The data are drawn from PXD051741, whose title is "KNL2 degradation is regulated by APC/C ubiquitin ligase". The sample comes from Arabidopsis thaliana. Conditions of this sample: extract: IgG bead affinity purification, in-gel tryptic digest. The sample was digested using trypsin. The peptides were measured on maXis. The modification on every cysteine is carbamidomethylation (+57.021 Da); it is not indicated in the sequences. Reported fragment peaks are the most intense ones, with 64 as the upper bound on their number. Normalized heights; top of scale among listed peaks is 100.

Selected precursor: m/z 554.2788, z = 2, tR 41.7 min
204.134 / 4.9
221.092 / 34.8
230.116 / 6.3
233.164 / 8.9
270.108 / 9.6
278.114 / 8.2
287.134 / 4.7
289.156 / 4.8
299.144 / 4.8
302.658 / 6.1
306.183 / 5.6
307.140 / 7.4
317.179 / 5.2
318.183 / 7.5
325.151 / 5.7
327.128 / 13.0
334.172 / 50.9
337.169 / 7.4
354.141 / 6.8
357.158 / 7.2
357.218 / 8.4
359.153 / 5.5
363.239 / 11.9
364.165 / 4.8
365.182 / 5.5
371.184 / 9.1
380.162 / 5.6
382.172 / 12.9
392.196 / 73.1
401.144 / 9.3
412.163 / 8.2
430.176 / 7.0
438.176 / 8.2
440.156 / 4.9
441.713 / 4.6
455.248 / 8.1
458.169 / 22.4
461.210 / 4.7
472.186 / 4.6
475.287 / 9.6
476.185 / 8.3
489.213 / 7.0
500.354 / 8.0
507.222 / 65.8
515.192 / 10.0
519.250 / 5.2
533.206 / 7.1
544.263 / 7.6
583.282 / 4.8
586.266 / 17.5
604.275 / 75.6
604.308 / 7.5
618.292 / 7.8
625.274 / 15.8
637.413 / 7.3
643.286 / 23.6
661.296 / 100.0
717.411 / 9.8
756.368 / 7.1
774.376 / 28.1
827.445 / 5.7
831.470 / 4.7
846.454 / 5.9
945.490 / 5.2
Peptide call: YGLIGPN(+0.98)GMGK
Posterior probability: 0.98
Runners-up: none close
Modified residues: deamidation on N7
Calculated mass: 1106.5430 Da
Precursor error: +0.0 ppm
Matched intensity: 55%
Bonds covered: 7 of 10
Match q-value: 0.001
Neutral mass: 1106.543 Da
Fragment matches: 204.134 [y2]; 392.196 [y4]; 507.222 [y5]; 604.275 [y6]; 661.296 [y7]; 774.376 [y8]; 221.092 [b2]; 334.172 [b3]; 306.183 [a3]; 270.108 [int GPN(+0.98)]; 327.128 [int GPN(+0.98)G]; 458.169 [int PN(+0.98)GMG]